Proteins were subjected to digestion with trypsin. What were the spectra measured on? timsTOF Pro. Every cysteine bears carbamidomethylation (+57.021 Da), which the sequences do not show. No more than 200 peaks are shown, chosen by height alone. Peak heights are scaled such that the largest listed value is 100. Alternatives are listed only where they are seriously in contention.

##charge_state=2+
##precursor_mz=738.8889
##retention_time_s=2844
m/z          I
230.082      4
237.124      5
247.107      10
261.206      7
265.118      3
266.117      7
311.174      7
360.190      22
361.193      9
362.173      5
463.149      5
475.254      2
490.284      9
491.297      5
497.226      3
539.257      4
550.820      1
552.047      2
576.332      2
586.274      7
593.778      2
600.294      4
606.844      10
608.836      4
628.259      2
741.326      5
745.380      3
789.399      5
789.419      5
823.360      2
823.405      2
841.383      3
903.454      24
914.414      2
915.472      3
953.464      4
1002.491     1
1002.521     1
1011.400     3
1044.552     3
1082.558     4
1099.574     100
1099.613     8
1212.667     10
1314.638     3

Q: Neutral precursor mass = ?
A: First m/z − 1.00728, then × 2: 1475.763 Da.

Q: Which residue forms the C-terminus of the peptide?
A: Residue: lysine (K).

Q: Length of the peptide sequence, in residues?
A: It contains 14 residues.

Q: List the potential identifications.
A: YTIPVNGGNATEIK
How sure: 0.99

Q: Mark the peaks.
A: {"490.28": "y4", "789.42": "y8", "903.45": "y9", "1002.52": "y10", "1099.57": "y11", "1212.67": "y12", "606.84": "y12++", "265.12": "b2", "475.25": "b4", "745.38": "b7", "1082.56": "y11-NH3", "247.11": "b2-H2O", "360.19": "b3-H2O", "237.12": "a2", "539.26": "int(PVNGGN)", "361.19": "b3-H2O iso1"}

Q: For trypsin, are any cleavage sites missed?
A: There are none.

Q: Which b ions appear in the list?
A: b2, b4 and b7.

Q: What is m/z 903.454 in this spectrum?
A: m/z 903.454 is identified as y9, representing the last 9 residues (NGGNATEIK), charge 1+.

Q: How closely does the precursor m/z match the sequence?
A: m/z calculated: 738.8883. Resulting error: +0.8 ppm.